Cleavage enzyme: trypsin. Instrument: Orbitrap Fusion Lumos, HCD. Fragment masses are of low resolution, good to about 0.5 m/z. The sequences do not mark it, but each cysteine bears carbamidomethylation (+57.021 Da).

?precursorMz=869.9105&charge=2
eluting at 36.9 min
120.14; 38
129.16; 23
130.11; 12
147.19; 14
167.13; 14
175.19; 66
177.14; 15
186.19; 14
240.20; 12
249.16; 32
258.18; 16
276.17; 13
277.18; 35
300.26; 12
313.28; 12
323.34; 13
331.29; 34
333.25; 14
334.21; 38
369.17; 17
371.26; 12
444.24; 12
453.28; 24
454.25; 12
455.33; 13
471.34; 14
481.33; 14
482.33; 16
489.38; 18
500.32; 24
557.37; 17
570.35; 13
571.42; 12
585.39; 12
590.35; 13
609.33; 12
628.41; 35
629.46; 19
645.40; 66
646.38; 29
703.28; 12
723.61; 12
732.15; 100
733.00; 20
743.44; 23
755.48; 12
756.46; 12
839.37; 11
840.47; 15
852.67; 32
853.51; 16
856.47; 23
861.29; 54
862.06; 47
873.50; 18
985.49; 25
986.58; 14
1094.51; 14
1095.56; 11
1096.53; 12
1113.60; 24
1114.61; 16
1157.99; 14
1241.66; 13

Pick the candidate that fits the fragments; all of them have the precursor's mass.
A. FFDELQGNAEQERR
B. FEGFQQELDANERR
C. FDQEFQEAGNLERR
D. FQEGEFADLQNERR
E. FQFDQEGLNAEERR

Option B. Match counts for b and y ions: 2 for A, 12 for B, 2 for C, 4 for D and 6 for E.

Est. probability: 99%
Annotation: 732.15 [y12++], 645.40 [y5+], 175.19 [y1+], 861.29 [parent-H2O++], 334.21 [b3+], 277.18 [b2+], 628.41 [y5-NH3+], 331.29 [y2+], 249.16 [a2+], 646.38 [y5+ isotope], 985.49 [y8-NH3+], 1113.60 [y9-NH3+], 453.28 [a4+], 856.47 [y7-NH3+], 743.44 [y6-NH3+], 873.50 [y7+], 557.37 [y4-NH3+], 1114.61 [y9-NH3+ isotope], 1094.51 [b9+], 986.58 [y8-NH3+ isotope], 481.33 [b4+], 1241.66 [y10-NH3+], 313.28 [y2-H2O+], 609.33 [b5+], 1095.56 [b9+ isotope]